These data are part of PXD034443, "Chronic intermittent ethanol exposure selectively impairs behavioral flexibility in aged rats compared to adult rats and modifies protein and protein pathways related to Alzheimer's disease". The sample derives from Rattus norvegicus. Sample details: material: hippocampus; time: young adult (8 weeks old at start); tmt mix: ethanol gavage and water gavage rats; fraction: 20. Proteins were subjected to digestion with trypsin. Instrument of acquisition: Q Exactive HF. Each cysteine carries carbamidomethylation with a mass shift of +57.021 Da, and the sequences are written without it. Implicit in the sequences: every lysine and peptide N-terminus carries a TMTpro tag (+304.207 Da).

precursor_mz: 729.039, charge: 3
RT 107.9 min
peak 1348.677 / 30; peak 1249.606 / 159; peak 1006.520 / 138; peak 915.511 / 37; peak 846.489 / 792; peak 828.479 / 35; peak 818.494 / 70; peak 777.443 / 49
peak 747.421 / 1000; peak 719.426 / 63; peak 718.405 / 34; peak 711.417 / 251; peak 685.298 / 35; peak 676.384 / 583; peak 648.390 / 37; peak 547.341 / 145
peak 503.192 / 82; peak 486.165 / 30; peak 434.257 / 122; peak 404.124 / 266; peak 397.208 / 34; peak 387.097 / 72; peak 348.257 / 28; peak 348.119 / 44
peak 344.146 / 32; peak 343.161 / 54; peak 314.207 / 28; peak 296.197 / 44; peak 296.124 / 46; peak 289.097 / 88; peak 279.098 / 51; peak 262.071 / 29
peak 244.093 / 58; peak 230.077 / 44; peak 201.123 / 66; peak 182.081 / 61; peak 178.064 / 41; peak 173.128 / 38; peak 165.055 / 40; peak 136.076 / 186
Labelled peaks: 182.08 = y1 +Y, 296.12 = y2 +N, 434.26 = b1 +E, 547.34 = b2 +L, 676.38 = b3 +E, 747.42 = b4 +A, 846.49 = b5 +V, 1006.52 = b6 +C, 1249.61 = b8 +QD, 1348.68 = b9 +V, 279.10 = y2-NH3, 828.48 = b5-H2O, 648.39 = a3, 719.43 = a4, 818.49 = a5, 173.13 = int LS-CO, 201.12 = int LS, 230.08 = int DN, 244.09 = int QD, 289.10 = int CQ, 296.20 = int LSL-H2O, 314.21 = int LSL, 343.16 = int QDV, 404.12 = int CQD, 503.19 = int VCQD, 136.08 = immonium Y
Ranking:
1. ELEAVCQDVLSLLDNY [99%]
Modified residues: only the fixed ones; Monoisotopic mass: 2184.0945 Da; Explained intensity: 85%; Backbone bonds with an ion: 10 of 15; Source protein: 14-3-3 protein gamma (Ywhag, P61983); Location: 92-107; Species: Rattus norvegicus; Cleavage: one end was not made by the enzyme